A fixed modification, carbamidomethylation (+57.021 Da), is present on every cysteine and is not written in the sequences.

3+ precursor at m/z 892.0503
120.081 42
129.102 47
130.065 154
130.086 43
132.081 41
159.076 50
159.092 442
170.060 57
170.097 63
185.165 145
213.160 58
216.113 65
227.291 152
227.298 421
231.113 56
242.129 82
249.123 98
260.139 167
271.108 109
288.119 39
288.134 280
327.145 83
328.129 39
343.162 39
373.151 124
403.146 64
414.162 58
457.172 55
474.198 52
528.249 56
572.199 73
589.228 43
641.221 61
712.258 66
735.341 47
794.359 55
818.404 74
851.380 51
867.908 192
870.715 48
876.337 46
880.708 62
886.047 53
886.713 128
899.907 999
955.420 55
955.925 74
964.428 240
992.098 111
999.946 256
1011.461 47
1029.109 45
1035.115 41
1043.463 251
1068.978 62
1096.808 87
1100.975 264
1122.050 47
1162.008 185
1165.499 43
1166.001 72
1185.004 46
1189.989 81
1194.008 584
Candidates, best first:
1) WTGEDSAEPNSDSAEWIRDM[Oxidation]YAK [0.90]
Modified residues: oxidation on M20 | Chemical formula: C114H164N30O43S | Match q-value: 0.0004 | Source protein: Extracellular superoxide dismutase [Cu-Zn] (SOD3, P08294) | Protein positions: 19-41 | Species: Homo sapiens | Neutral mass: 2673.129 Da | Peptide ends: one end was not made by the enzyme | Order not fixed by the main ion series: W1-T2, S11-D19, M20-K23
What each peak is: y15++ = 899.907 | y21++ = 1194.008 | immonium W = 159.092 | b2 = 288.134 | y19++ = 1100.975 | y17++ = 999.946 | y18++ = 1043.463 | y16++ = 964.428 | y15-CH4SO++ = 867.908 | y21-CH4SO++ = 1162.008 | a2 = 260.139 | b3-H2O = 327.145 | y16-H2O++ 13C = 955.925 | y20++ 13C = 1166.001 | TGED internal = 403.146 | y19-CH4SO++ = 1068.978 | PNSD internal = 414.162 | y4 = 528.249 | y13++ = 794.359 | y16-H2O++ = 955.420 | p-H2O+++ = 886.047 | b4 = 474.198 | y14++ = 851.380 | TG internal = 159.076 | p-CH4SO+++ = 870.715 | y1-H2O = 129.102 | y18-CH4SO++ = 1011.461 | y21-H2O++ = 1185.004 | b8 = 876.337 | y1-NH3 = 130.086 | b5 = 589.228 | y20++ = 1165.499 | TGE internal = 288.119

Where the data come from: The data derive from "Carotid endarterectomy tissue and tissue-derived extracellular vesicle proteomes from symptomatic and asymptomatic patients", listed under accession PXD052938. Sample organism: Homo sapiens. Carotid endarterectomy specimens from symptomatic and asymptomatic patients were dissected into the maximally diseased plaque zone and adjacent marginal zones. Extracellular vesicles were isolated from each region and profiled by label-free proteomics alongside a subset of intact tissues. The aim is to see how the plaque vesicle proteome differs by symptom status and tissue region. For digestion, trypsin was used. Fragment spectra were generated by HCD and measured on Orbitrap Exploris 480.